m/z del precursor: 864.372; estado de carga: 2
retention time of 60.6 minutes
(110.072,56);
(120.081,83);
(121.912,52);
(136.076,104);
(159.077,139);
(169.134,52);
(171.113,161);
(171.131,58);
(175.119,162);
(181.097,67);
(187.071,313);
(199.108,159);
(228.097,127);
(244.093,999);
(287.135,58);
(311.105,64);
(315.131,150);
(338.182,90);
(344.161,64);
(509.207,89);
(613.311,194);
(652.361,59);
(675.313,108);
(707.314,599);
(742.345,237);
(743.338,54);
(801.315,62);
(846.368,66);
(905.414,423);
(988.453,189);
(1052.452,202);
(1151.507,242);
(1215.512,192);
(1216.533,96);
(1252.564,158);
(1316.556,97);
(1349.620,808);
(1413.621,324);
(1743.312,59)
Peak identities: {"F immonium": 120.081, "Y immonium": 136.076, "a2": 159.077, "internal PT-CO": 171.113, "y1": 175.119, "internal PT-H2O": 181.097, "b2": 187.071, "internal PT": 199.108, "b3": 244.093, "a4": 287.135, "internal YM(+15.99)": 311.105, "b4": 315.131, "y2": 338.182, "internal PTYM(+15.99)": 509.207, "y4": 613.311, "y10-CH4SO^2": 675.313, "y10^2": 707.314, "y5": 742.345, "internal PTYM(+15.99)YE": 801.315, "y6": 905.414, "y7-CH4SO": 988.453, "y7": 1052.452, "y8": 1215.512, "y9-CH4SO": 1252.564, "y9": 1316.556, "y10-CH4SO": 1349.620, "y10": 1413.621}
Top hit: DAGAPTYM(+15.99)YEFQYR
Posterior probability: 0.99
Modifications: oxidation on M8
Chemical formula: C78H106N18O25S
Calculated monoisotopic mass: 1726.7297 Da
Cleavages seen: 11 of 13
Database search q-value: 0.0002
From protein: Liver carboxylesterase 1 (CES1, P23141)
Neutral mass: 1726.729 Da
Stretches of unproven order: D1-A2, F11-Q12

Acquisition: The specimen is from Homo sapiens. Kidney biopsies from children and adults with idiopathic nephrotic syndrome, classified as minimal change disease or focal segmental glomerulosclerosis across three age groups, were laser-microdissected into glomeruli and tubulointerstitium and analysed by label-free proteomics. The aim was to find proteomic patterns related to histological pattern and age. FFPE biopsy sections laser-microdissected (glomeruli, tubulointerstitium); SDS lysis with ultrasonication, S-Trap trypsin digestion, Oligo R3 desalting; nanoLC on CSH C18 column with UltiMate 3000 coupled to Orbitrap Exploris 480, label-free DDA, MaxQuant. Experimental condition: material: laser-microdissected kidney biopsy tissue (FFPE); clinical group: idiopathic nephrotic syndrome. Protein digestion was performed with trypsin. These are HCD spectra acquired on Orbitrap Exploris 480.